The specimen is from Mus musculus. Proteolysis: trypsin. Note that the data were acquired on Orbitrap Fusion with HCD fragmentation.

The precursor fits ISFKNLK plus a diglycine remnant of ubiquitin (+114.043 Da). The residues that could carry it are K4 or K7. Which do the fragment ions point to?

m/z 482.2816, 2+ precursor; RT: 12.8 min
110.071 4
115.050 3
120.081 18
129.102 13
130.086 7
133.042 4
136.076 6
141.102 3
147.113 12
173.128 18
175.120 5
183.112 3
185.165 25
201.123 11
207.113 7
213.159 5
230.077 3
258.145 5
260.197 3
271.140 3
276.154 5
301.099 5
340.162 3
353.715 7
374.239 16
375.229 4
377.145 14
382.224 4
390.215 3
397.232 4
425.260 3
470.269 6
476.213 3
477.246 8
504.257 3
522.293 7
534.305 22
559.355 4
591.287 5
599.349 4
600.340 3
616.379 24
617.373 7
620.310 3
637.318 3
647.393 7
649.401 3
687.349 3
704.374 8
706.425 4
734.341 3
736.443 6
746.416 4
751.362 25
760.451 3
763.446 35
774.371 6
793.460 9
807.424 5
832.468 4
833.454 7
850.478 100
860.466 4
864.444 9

The site that agrees with y1 at 147.113, y2 at 260.197 and b5 at 704.374 is K4 and not K7. The modification sits at K4, so the peptide is ISFK(gg)NLK.

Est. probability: 90%
Identified fragments: 147.113 (y1); 260.197 (y2); 374.239 (y3); 616.379 (y4); 763.446 (y5); 382.224 (y5++); 850.478 (y6); 201.123 (b2); 704.374 (b5); 129.102 (y1-H2O); 130.086 (y1-NH3); 599.349 (y4-NH3); 746.416 (y5-NH3); 832.468 (y6-H2O); 833.454 (y6-NH3); 183.112 (b2-H2O); 687.349 (b5-NH3); 173.128 (a2); 390.215 (int FK(gg)); 470.269 (int K(gg)NL); 477.246 (int SFK(gg)); 504.257 (int FK(gg)N); 591.287 (int SFK(gg)N); 120.081 (imm(F))